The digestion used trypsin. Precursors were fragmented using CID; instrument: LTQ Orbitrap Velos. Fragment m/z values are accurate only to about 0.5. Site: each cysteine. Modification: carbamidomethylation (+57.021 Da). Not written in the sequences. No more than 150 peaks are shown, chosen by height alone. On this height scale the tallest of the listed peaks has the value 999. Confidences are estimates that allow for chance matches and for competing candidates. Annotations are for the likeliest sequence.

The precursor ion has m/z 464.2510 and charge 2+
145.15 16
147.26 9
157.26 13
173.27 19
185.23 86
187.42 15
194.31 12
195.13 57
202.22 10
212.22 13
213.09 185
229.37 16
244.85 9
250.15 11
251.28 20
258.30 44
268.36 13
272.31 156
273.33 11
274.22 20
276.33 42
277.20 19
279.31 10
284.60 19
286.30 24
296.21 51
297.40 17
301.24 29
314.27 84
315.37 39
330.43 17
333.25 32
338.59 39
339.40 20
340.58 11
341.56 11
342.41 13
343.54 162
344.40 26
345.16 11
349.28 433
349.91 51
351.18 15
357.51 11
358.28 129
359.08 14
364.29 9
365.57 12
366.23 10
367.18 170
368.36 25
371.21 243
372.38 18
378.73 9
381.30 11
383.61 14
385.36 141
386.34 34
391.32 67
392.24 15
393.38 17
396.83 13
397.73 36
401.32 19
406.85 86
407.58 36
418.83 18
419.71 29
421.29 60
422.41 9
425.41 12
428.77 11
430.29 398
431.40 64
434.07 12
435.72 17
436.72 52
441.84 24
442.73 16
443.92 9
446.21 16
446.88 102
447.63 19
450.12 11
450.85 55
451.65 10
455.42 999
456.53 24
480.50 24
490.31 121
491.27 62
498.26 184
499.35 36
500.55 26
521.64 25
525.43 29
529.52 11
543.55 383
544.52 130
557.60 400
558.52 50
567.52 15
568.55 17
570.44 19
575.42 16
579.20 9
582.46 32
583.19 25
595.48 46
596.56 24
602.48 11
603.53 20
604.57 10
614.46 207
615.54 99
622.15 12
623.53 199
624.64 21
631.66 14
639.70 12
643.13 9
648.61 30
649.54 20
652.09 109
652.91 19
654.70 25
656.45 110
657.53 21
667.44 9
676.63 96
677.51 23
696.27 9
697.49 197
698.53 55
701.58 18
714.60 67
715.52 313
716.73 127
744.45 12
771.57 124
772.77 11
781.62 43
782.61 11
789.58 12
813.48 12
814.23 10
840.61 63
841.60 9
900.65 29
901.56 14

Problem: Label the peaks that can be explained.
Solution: 455.42 [precursor-H2O++], 349.28 [y6-H2O++], 430.29 [y3], 543.55 [y4], 715.52 [y6], 614.46 [y5], 697.49 [y6-H2O], 213.09 [b2], 498.26 [b5], 367.18 [b4-H2O], 272.31 [y4++], 385.36 [b4], 544.52 [y4 13C], 358.28 [y6++], 615.54 [y5 13C], 406.85 [y7++], 185.23 [a2], 314.27 [b3], 431.40 [y3 13C], 195.13 [b2-H2O], 296.21 [b3-H2O], 595.48 [b6], 781.62 [b7], 499.35 [b5 13C], 386.34 [b4 13C], 333.25 [y2], 368.36 [b4-H2O 13C], 286.30 [a3], 782.61 [b7 13C]

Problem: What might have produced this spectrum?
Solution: DPTALPWK
Confidence: almost certain